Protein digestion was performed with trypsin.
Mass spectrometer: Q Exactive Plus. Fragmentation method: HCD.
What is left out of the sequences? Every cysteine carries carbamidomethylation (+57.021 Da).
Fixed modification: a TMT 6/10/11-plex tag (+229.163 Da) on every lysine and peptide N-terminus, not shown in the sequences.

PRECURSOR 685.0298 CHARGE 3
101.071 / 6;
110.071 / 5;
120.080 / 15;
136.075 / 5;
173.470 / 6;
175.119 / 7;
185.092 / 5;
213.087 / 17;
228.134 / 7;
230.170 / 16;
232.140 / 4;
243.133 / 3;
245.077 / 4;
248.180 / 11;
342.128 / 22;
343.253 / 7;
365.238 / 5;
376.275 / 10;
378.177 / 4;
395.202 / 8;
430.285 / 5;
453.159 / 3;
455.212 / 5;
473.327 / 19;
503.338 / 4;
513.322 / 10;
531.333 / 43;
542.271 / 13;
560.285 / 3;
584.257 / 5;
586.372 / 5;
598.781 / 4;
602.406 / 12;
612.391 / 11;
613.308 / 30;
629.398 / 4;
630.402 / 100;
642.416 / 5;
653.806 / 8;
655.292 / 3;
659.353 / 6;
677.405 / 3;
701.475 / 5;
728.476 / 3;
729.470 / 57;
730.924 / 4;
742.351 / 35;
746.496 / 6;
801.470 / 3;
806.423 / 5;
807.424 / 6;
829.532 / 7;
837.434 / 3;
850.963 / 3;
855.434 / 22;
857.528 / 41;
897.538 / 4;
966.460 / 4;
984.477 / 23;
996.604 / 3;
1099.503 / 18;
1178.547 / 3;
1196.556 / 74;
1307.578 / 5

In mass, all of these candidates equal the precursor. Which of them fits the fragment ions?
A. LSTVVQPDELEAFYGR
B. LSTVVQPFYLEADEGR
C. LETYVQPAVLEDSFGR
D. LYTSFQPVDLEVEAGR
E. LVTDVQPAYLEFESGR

A; LSTVVQPDELEAFYGR. Matched fragment ions of the b and y series: 17 for A, 11 for B, 4 for C, 3 for D and 3 for E.

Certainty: very strong
Peak annotations:
  101.071 imm. Q
  120.080 imm. F
  136.075 imm. Y
  175.119 y1
  185.092 internal-PD-CO
  213.087 internal-PD
  228.134 internal-VQ
  230.170 intact tag
  232.140 y2
  243.133 internal-EL
  245.077 internal-DE
  342.128 internal-PDE
  343.253 b1
  378.177 y3-NH3
  395.202 y3
  430.285 b2
  455.212 internal-PDEL
  503.338 a3
  513.322 b3-H2O
  531.333 b3
  542.271 y4
  584.257 internal-PDELE
  598.781 y10++
  602.406 a4
  612.391 b4-H2O
  613.308 y5
  630.402 b4
  653.806 y11-H2O++
  655.292 internal-PDELEA
  701.475 a5
  729.470 b5
  742.351 y6
  829.532 a6
  855.434 y7
  857.528 b6
  966.460 y8-H2O
  984.477 y8
  1099.503 y9
  1178.547 y10-H2O
  1196.556 y10
  1307.578 y11-NH3